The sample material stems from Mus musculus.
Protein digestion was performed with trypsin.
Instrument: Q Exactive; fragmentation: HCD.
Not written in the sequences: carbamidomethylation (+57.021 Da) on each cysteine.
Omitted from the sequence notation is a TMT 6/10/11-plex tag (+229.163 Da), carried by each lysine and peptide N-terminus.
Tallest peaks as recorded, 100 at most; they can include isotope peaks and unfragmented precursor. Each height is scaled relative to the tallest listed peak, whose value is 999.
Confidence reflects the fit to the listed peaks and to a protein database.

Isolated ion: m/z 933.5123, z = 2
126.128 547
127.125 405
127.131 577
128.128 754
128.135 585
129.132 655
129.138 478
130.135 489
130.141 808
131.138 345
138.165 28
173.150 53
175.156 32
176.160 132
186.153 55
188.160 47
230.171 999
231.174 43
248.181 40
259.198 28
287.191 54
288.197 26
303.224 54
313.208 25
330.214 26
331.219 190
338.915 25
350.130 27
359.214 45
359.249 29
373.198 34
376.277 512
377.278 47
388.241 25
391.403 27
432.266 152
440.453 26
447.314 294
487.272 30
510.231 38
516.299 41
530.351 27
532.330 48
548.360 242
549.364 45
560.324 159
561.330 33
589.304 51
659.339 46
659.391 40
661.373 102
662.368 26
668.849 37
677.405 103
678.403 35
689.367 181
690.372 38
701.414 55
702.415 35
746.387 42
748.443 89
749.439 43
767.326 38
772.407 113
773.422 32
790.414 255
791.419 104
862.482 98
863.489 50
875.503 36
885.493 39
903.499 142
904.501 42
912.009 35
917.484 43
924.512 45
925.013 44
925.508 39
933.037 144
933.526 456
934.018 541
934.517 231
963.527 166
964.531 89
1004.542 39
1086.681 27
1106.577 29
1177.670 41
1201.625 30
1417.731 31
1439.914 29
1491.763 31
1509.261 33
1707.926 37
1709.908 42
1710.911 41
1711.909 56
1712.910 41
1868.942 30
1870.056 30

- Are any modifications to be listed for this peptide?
  No.

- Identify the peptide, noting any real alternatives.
  TTQETITNAETAK (prob. 0.99)

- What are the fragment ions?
  376.28 [y1] | 447.31 [y2] | 548.36 [y3] | 677.41 [y4] | 748.44 [y5] | 862.48 [y6] | 963.53 [y7] | 1177.67 [y9] | 331.22 [b1] | 432.27 [b2] | 560.32 [b3] | 689.37 [b4] | 790.41 [b5] | 903.50 [b6] | 1004.54 [b7] | 359.25 [y1-NH3] | 530.35 [y3-H2O] | 659.39 [y4-H2O] | 1417.73 [y11-NH3] | 772.41 [b5-H2O] | 885.49 [b6-H2O] | 303.22 [a1] | 532.33 [a3] | 661.37 [a4] | 875.50 [a6] | 924.51 [precursor-H2O^2] | 230.17 [cleaved tag] | 126.13 [tag reporter] | 127.13 [tag reporter] | 127.13 [tag reporter] | 128.13 [tag reporter] | 128.14 [tag reporter] | 129.13 [tag reporter] | 129.14 [tag reporter] | 130.14 [tag reporter] | 130.14 [tag reporter] | 131.14 [tag reporter] | 231.17 [cleaved tag+i] | 377.28 [y1+i] | 549.36 [y3+i] | 561.33 [b3+i] | 678.40 [y4+i] | 690.37 [b4+i] | 791.42 [b5+i] | 863.49 [y6+i] | 904.50 [b6+i] | 925.01 [precursor-H2O^2+i] | 925.51 [precursor-H2O^2+2i] | 964.53 [y7+i]

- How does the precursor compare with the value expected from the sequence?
  Calculated m/z: 933.5147; error: -2.5 ppm.

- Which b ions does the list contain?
  b1, b2, b3, b4, b5, b6 and b7.

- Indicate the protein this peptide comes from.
  Glucose-6-phosphate isomerase (Gpi, P06745), residues 214 to 226 (shared; other genes: 1).

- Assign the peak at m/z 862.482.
  m/z: 862.482 | Ion: y6 | Description: the last 6 residues (NAETAK), charge 1+